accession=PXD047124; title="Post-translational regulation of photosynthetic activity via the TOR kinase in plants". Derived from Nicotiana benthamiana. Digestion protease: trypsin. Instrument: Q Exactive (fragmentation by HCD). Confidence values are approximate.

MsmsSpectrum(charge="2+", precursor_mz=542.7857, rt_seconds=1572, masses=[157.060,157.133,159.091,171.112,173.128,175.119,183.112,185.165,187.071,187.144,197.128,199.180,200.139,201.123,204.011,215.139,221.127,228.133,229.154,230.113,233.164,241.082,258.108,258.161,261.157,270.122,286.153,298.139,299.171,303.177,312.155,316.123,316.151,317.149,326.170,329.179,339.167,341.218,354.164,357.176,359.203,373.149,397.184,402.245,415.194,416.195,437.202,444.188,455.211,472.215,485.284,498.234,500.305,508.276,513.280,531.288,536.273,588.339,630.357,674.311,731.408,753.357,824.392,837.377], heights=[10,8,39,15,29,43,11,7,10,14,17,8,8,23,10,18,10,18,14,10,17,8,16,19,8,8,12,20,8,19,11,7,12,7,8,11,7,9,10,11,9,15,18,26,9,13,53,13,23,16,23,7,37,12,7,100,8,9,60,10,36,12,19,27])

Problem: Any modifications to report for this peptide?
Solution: Yes. What should be reported: cyclisation to pyroglutamate on the N-terminus.

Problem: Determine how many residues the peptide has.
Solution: The peptide has 9 residues.

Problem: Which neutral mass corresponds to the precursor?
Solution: The calculation (m/z − 1.00728) × 2 returns 1083.557 Da.

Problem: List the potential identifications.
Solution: {"(pyro)-QELTVEVQR": 0.99}

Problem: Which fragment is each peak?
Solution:
ion	m/z
y1 +R	175.119
y2 +Q	303.177
y3 +V	402.245
y4 +E	531.288
y5 +V	630.357
y6 +T	731.408
b2 +(pyro)-QE	241.082
b3 +L	354.164
b4 +T	455.211
y2-NH3	286.153
y4-H2O	513.280
b4-H2O	437.202
b5-H2O	536.273
a3	326.170
int(EVQ-H2O)	339.167
int(EVQ)	357.176

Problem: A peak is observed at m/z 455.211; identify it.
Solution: Identity of m/z 455.211: b4 - the first 4 residues (QELT), charge 1+.